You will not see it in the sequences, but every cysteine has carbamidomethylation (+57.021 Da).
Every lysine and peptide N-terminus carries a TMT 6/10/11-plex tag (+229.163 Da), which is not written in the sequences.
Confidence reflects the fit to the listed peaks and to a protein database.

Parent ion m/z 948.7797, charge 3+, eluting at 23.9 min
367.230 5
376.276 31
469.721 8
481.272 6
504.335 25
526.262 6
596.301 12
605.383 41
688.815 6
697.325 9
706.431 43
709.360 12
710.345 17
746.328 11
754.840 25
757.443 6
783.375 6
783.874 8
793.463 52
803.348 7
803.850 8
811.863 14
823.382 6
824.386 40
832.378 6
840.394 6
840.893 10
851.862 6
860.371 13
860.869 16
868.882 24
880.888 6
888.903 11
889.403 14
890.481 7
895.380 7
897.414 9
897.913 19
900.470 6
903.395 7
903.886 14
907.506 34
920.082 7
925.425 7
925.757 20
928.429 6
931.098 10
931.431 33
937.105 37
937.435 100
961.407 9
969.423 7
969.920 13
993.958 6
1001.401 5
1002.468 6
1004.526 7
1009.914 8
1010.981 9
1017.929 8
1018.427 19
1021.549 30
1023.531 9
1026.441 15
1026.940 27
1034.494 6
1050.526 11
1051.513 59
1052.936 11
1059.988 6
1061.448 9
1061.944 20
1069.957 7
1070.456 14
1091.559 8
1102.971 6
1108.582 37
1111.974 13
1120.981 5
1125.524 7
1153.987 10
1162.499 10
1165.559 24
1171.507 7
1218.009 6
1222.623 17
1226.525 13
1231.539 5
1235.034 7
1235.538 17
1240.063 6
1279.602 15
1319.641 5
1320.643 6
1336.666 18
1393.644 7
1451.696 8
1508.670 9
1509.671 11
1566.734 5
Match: HNN(deam)NNNINNNDNNSNNSTTQK
Posterior probability: 0.60
Close rivals: HNNNN(deam)NINNNDNNSNNSTTQK, 0.15; HNNN(deam)NNINNNDNNSNNSTTQK, 0.10; HN(deam)NNNNINNNDNNSNNSTTQK, 0.10
Source protein: Uncharacterized protein (PF3D7_0704300, A0A143ZVW7)
Residues: 1157-1177
Organism: Plasmodium falciparum
Ions assigned for the leading candidate:
376.276	y1
504.335	y2
605.383	y3
706.431	y4
793.463	y5
907.506	y6
1021.549	y7
1108.582	y8
1222.623	y9
1336.666	y10
1451.696	y11
783.375	y12++
840.394	y13++
897.414	y14++
1010.981	y16++
367.230	b1
481.272	b2
596.301	b3
710.345	b4
824.386	b5
469.721	b6++
1051.513	b7
526.262	b7++
1165.559	b8
1279.602	b9
1393.644	b10
697.325	b10++
1508.670	b11
754.840	b11++
811.863	b12++
868.882	b13++
969.423	b15++
1026.441	b16++
1069.957	b17++
1235.034	b20++
890.481	y6-NH3
1004.526	y7-NH3
1091.559	y8-NH3
1319.641	y10-NH3
888.903	y14-NH3++
1002.468	y16-NH3++
1034.494	b7-NH3
688.815	b10-NH3++
746.328	b11-NH3++
803.348	b12-NH3++
860.371	b13-NH3++
903.395	b14-H2O++
903.886	b14-NH3++
1017.929	b16-NH3++
1061.448	b17-NH3++
1111.974	b18-NH3++
1162.499	b19-NH3++
1226.525	b20-NH3++
783.874	y12++ 13C
803.850	b12-NH3++ 13C
840.893	y13++ 13C
860.869	b13-NH3++ 13C
889.403	y14-NH3++ 13C
897.913	y14++ 13C
969.920	b15++ 13C
1018.427	b16-NH3++ 13C
1026.940	b16++ 13C
1061.944	b17-NH3++ 13C
1070.456	b17++ 13C
1235.538	b20++ 13C
1320.643	y10-NH3 13C
1509.671	b11 13C

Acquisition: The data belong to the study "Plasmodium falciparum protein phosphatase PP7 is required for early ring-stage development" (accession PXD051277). Organism(s): Plasmodium falciparum 3D7. Experimental condition: strain: 3D7 DiCre PP7-HA:loxP; material: schizonts (saponin-lysed parasite pellet); medium: RPMI 1640 with Albumax II in human erythrocytes; extract: SMOAC phosphopeptide enrichment, basic reversed-phase fractionation; tmt channels: vehicle (DMSO) vs rapamycin-induced PP7 disruption, 5 each; fraction: fraction 4. The protease used was trypsin. Instrument: Orbitrap Eclipse; fragmentation: CID.